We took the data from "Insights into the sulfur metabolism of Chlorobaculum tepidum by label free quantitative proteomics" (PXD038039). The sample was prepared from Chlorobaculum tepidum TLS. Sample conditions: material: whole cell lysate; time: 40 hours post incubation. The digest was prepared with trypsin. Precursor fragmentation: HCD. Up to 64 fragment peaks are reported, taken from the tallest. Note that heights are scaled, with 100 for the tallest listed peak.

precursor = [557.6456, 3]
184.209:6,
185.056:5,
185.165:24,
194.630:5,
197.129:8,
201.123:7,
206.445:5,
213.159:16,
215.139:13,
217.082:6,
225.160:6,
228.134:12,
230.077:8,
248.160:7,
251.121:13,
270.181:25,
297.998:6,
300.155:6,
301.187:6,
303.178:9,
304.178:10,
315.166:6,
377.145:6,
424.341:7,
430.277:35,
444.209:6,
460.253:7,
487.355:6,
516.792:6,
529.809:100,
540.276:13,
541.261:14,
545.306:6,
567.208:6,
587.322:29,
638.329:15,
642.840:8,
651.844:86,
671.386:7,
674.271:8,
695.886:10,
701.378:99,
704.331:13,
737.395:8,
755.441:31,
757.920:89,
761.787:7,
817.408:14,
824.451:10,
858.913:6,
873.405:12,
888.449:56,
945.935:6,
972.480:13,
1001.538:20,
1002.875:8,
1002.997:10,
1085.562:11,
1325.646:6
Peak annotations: 430.277 = y4 | 545.306 = y5 | 755.441 = y7 | 529.809 = y9++ | 587.322 = y10++ | 651.844 = y11++ | 701.378 = y12++ | 757.920 = y13++ | 270.181 = b3 | 642.840 = y11-H2O++ | 185.165 = int(VL-CO) | 213.159 = int(VL) | 300.155 = int(DIA) | 304.178 = int(FR)
Candidate: GVLVEDFRPLDIAAR (confidence 99%)
Modified residues: none
Monoisotopic mass: 1669.9152 Da
Matched intensity: 56%
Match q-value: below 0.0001
Protein: Indole-3-glycerol phosphate synthase (trpC, Q8KBW1)
Species: Chlorobaculum tepidum
Neutral mass: 1669.915 Da